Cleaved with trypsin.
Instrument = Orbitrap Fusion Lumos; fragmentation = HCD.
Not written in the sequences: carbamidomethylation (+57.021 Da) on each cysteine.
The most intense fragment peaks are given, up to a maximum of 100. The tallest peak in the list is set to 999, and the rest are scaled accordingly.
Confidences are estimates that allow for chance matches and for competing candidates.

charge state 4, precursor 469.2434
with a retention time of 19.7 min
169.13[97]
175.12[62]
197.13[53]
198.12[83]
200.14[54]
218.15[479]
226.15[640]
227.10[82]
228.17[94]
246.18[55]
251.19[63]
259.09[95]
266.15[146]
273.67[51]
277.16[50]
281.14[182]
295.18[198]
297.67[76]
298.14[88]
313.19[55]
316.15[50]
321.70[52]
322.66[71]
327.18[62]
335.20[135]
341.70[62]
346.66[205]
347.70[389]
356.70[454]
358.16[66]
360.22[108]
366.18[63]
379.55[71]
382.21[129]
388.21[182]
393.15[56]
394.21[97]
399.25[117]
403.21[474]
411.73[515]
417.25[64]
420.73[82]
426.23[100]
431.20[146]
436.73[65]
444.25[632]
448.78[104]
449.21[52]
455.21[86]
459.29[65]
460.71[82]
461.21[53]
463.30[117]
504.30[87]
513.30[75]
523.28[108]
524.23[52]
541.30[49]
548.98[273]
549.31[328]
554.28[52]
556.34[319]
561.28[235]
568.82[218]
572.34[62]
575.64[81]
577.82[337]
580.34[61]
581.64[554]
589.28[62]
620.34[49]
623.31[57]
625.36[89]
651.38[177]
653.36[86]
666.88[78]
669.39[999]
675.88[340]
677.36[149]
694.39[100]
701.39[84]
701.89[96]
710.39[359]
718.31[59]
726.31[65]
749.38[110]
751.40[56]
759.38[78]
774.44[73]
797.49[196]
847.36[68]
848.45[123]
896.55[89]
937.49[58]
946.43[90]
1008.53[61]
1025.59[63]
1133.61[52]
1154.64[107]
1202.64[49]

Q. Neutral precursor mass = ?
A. (m/z − 1.00728) × 4 = 1872.944 Da.

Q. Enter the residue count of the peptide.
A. 16 residues in total.

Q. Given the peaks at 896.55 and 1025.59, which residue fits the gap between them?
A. For a gap of 129.04, the match is glutamate (E), with residue mass 129.04.

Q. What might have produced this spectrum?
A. MPKS[+79.9663]PVEEVKPKPEAK
Conf.: firm
Lower-ranked matches: -

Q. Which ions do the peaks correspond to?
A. 669.39 [y6+], 444.25 [y4+], 581.64 [y15+++], 218.15 [y2+], 710.39 [y13-H3PO4++], 675.88 [y12++], 577.82 [y10++], 568.82 [y10-H2O++], 797.49 [y7+], 651.38 [y6-H2O+], 335.20 [y6++], 399.25 [y7++], 523.28 [internal-PKPEA], 1154.64 [y10+], 448.78 [y8++], 896.55 [y8+], 298.14 [internal-PEA], 504.30 [y9-H2O++], 455.21 [internal-PVEE], 759.38 [y13++], 513.30 [y9++], 774.44 [y14-H3PO4++], 358.16 [internal-VEE], 1025.59 [y9+], 589.28 [internal-PKS[+79.9663]PV], 572.34 [y5+], 718.31 [internal-PKS[+79.9663]PVE], 393.15 [internal-PKS[+79.9663]], 200.14 [y2-H2O+], 554.28 [internal-PVEEV]

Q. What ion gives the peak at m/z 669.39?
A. The identity of the m/z 669.39 peak is y6+: the last 6 residues (PKPEAK), charge 1+.

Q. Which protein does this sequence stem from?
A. Neurofilament medium polypeptide (Nefm, P08553), residues 607 to 622.

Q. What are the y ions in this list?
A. y2, y4, y5, y6, y7, y8, y9, y10, y12, y13 and y15.